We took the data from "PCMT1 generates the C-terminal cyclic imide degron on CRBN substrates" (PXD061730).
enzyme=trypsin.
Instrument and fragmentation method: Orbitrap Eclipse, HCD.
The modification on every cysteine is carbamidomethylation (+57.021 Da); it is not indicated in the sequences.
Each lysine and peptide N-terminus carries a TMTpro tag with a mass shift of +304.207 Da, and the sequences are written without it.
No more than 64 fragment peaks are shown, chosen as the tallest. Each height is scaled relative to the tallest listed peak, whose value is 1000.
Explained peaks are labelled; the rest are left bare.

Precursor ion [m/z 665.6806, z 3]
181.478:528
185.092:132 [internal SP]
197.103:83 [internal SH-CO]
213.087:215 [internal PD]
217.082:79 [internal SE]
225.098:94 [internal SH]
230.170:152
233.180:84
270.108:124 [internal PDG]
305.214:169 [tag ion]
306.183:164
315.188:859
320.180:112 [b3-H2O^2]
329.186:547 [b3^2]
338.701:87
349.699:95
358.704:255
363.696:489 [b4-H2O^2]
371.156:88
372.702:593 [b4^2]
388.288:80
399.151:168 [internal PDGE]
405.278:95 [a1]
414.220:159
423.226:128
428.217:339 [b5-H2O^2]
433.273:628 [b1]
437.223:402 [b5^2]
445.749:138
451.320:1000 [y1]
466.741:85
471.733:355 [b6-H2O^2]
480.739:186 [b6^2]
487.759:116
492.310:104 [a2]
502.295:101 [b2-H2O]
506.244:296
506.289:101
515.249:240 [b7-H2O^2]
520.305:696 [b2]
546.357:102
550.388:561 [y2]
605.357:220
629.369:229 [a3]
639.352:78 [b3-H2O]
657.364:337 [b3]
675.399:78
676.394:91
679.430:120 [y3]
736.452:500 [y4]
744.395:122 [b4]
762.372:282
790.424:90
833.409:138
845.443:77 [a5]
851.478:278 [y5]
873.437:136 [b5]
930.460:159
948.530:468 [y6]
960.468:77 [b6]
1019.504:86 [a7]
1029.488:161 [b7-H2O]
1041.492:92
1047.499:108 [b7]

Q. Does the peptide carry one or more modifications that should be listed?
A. No reportable modification.

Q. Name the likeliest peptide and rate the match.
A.
  QSHSESSPDGEVK 99%

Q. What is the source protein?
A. Serine/arginine repetitive matrix protein 2 (Srrm2, Q8BTI8, Mus musculus), residues 845 to 857.

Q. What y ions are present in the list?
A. y1, y2, y3, y4, y5 and y6.

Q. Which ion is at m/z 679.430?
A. The m/z 679.430 peak is y3, meaning the last 3 residues (EVK), charge 1+.

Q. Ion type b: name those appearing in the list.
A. b1, b2, b3, b4, b5, b6 and b7.